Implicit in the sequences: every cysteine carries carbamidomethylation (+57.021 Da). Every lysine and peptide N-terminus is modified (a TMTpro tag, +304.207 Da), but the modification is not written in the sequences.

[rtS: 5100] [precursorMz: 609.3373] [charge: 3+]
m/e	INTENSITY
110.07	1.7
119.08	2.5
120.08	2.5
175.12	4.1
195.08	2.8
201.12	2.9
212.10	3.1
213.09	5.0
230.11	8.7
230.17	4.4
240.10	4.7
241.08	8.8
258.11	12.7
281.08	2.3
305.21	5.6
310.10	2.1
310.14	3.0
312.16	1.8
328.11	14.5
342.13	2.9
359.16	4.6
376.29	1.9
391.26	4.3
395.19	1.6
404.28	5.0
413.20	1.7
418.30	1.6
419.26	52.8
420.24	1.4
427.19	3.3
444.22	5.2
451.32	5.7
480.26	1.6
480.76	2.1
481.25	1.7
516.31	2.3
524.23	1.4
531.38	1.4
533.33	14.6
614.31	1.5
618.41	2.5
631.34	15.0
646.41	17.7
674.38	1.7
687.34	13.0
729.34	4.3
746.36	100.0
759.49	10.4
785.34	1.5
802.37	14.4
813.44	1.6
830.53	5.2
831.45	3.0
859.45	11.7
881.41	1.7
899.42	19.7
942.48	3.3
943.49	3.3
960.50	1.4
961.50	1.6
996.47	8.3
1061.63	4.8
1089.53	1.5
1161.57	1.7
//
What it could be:
  VEILAPPN[+0.9840]GSVPGDR, very strong, 99%
Chemical formula: C74[13C]7H133N19[15N]2O26; Error: -0.3 ppm; Bond coverage: 10 of 14; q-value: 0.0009; Organism: Mus musculus; Residues whose order the peaks leave open: G9-V11, P12-D14
Peak labels: 175.12 [y_1 +R]; 444.22 [y_4 +PGD]; 687.34 [y_7 +GSV]; 802.37 [y_8 +N[+0.9840]]; 899.42 [y_9 +P]; 996.47 [y_10 +P]; 404.28 [b_1 +V]; 533.33 [b_2 +E]; 646.41 [b_3 +I]; 759.49 [b_4 +L]; 830.53 [b_5 +A]; 427.19 [y_4-NH3]; 785.34 [y_8-NH3]; 881.41 [y_9-H2O]; 376.29 [a_1]; 618.41 [a_3]; 310.14 [int(PPN[+0.9840])]; 359.16 [int(N[+0.9840]GSV)]; 305.21 [cleaved tag]

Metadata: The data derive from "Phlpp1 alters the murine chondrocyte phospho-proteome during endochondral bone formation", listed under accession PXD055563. Biological source: Mus musculus. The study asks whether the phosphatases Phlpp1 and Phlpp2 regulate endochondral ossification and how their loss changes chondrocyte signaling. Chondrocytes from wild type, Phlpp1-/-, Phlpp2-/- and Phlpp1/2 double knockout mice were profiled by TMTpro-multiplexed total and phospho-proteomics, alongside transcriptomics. The proteins had been digested by trypsin. Instrument | Orbitrap Fusion Lumos.